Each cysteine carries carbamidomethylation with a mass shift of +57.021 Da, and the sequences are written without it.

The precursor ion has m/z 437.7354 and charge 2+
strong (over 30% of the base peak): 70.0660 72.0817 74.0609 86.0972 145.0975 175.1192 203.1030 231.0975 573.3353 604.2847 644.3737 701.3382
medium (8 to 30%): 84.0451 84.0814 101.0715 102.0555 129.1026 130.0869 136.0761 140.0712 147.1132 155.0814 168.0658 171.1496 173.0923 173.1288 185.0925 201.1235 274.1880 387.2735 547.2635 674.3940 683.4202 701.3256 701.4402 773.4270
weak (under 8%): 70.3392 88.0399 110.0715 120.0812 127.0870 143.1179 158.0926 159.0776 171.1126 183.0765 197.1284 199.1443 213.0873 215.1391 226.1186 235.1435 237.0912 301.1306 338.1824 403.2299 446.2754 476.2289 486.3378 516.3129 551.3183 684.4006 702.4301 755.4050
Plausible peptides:
1. TEAGLEVR (99%)
Formula: C36H63N11O14 | Theoretical neutral mass: 873.4556 Da | Matched intensity: 45% | Bond coverage: 6 of 7 | Precursor neutral mass: 873.456 Da
Fragment assignments:
| m/z | ion |
|---|---|
| 644.3737 | y6+ |
| 86.0972 | imm. L/I |
| 203.1030 | a2+ |
| 72.0817 | imm. V |
| 175.1192 | y1+ |
| 231.0975 | b2+ |
| 573.3353 | y5+ |
| 74.0609 | a1+ |
| 274.1880 | y2+ |
| 84.0451 | imm. E-H2O |
| 102.0555 | imm. E |
| 143.1179 | int. GL-CO |
| 403.2299 | y3+ |
| 213.0873 | b2-H2O+ |
| 755.4050 | y7-H2O+ |
| 171.1126 | int. GL |
| 158.0926 | y1-NH3+ |
| 516.3129 | y4+ |

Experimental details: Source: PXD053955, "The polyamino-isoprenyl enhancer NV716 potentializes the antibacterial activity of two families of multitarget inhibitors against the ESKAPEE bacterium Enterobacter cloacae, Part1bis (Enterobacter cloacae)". Sample origin: Enterobacter cloacae. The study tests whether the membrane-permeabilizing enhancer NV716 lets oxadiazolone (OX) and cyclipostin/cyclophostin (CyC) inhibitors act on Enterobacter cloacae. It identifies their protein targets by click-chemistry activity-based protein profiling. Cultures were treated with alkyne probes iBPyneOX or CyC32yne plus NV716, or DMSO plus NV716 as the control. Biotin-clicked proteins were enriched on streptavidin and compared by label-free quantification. For digestion, trypsin was used. The instrument used was Q Exactive Plus. Where isotope peaks gave a fragment's charge, it was converted to its singly charged m/z.